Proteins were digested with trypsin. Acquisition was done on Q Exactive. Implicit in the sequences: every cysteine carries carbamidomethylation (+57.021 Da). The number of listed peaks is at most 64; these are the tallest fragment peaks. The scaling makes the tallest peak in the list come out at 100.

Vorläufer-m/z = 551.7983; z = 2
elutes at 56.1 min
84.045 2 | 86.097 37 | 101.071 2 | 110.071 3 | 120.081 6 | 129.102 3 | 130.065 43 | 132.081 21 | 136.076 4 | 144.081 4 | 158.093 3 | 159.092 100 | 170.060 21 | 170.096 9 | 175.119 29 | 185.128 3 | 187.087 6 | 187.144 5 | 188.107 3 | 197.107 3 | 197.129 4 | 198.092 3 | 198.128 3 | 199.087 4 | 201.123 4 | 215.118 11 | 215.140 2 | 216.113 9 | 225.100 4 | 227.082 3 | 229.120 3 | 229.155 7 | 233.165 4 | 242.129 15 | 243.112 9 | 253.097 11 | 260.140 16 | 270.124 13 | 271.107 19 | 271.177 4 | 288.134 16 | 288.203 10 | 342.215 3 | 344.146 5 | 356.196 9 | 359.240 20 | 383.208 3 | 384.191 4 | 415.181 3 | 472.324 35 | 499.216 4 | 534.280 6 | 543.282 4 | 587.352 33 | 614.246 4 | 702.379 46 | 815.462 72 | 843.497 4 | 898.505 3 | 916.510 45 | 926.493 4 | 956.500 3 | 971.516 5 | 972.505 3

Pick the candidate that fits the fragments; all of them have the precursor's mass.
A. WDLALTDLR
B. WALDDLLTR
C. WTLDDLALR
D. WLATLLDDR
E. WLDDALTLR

C
Ion matches (b and y): 3 for A, 2 for B, 9 for C, 2 for D and 3 for E.

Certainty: almost certain, 99%
What each peak is: 86.10 [immonium L/I] | 158.09 [y1-NH3] | 159.09 [immonium W] | 175.12 [y1] | 185.13 [int. LA] | 187.14 [int. TL-CO] | 197.13 [int. TL-H2O] | 201.12 [int. LD-CO] | 215.14 [int. TL] | 229.12 [int. LD] | 260.14 [a2] | 270.12 [b2-H2O] | 271.18 [y2-NH3] | 288.13 [b2] | 288.20 [y2] | 342.22 [y3-NH3] | 344.15 [int. LDD] | 359.24 [y3] | 383.21 [b3-H2O] | 415.18 [int. DDLA] | 472.32 [y4] | 543.28 [p-NH3 2+] | 587.35 [y5] | 702.38 [y6] | 815.46 [y7] | 898.51 [y8-H2O] | 916.51 [y8]